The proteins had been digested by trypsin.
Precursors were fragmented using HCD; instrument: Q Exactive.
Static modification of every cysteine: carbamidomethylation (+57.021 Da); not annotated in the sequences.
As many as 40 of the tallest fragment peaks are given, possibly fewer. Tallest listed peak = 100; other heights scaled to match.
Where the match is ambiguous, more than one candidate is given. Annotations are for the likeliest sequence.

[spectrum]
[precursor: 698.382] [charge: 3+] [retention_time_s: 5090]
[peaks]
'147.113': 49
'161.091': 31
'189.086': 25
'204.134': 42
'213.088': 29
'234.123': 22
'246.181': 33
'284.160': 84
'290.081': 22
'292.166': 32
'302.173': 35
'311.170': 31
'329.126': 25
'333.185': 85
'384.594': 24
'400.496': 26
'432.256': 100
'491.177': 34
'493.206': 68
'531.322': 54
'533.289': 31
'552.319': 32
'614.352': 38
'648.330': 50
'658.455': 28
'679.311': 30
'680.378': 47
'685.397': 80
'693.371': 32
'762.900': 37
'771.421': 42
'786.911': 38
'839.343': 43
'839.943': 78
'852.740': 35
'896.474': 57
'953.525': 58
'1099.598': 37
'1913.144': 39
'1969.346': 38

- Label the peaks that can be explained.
  b3-H2O = 284.16, y5 = 685.40, y14^2+ = 839.94, y15^2+ = 896.47, b12^2+ = 648.33, y1 = 147.11, b6 = 680.38, y13^2+ = 771.42, y10^2+ = 614.35, y13-NH3^2+ = 762.90, y9 = 1099.60, b3 = 302.17, y2 = 246.18, b5 = 552.32, b10^2+ = 533.29, a2 = 161.09, b2 = 189.09

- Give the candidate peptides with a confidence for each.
    STLIHQGEKAETLYYIVK (0.99)

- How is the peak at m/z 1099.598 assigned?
  The ion y9 accounts for m/z 1099.598: the last 9 residues (AETLYYIVK), charge 1+.

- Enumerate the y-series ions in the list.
  y1, y2, y5, y9, y10, y13, y14 and y15.

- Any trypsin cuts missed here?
  The number of missed sites is 1: after K9.